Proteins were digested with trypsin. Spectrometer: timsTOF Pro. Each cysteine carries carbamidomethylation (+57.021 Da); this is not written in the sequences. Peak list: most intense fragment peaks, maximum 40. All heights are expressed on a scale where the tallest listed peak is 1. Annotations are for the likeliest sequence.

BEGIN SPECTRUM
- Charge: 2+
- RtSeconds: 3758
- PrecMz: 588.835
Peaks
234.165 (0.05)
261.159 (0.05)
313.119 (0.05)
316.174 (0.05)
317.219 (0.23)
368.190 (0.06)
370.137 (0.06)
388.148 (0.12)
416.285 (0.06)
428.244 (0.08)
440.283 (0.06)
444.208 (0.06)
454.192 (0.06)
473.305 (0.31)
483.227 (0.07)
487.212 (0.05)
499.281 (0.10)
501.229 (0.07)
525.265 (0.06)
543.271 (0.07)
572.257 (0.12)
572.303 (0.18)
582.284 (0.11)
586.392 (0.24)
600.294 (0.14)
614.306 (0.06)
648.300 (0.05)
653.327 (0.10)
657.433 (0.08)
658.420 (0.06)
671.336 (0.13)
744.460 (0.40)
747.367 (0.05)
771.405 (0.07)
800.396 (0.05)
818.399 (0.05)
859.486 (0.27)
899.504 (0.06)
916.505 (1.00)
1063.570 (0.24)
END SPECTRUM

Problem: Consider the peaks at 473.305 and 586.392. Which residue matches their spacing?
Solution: The step is 113.087; leucine or isoleucine (L/I) has residue mass 113.084 and matches it.

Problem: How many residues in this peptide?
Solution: Number of residues: 12.

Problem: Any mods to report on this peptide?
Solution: None.

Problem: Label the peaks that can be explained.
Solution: 317.22 [y3] | 416.29 [y4] | 473.31 [y5] | 586.39 [y6] | 657.43 [y7] | 744.46 [y8] | 859.49 [y9] | 916.51 [y10] | 1063.57 [y11] | 261.16 [b2]

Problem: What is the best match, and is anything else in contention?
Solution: LFGDSALGVAVK
Match probability: 99%
Also possible: none close